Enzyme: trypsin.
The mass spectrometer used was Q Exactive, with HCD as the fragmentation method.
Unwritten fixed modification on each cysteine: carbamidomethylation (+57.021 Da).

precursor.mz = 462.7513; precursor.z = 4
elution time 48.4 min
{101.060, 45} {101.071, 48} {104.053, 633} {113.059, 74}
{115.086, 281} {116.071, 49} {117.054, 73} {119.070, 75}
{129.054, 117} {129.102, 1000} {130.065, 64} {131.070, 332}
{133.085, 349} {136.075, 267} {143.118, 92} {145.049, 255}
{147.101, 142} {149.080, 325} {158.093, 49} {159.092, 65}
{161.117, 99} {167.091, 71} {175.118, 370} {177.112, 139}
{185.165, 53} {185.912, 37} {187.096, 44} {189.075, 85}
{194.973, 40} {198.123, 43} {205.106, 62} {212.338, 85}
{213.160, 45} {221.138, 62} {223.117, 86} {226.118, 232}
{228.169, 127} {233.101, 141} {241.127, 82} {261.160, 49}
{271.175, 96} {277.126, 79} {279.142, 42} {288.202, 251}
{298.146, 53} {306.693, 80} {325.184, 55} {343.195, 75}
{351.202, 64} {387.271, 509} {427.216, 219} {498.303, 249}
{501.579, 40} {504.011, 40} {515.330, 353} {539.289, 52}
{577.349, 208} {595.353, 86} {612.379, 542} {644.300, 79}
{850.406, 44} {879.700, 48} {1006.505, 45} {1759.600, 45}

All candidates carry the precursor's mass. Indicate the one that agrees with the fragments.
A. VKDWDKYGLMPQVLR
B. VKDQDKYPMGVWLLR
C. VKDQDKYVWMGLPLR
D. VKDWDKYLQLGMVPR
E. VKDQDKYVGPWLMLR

VKDWDKYGLMPQVLR, listed as A.

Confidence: confident
Annotated peaks:
- immonium M, 104.053
- y5, 612.379
- y3, 387.271
- y1, 175.118
- y4, 515.330
- immonium Y, 136.075
- y2, 288.202
- y4-NH3, 498.303
- internal PQ, 226.118
- b2, 228.169
- y2-NH3, 271.175
- y5-NH3, 595.353
- y5²⁺, 306.693
- b5, 644.300
- b3, 343.195
- immonium W, 159.092
- b3-H2O, 325.184
- internal VL-CO, 185.165
- y1-NH3, 158.093
- immonium Q, 101.071
- internal VL, 213.160
- internal PQ-CO, 198.123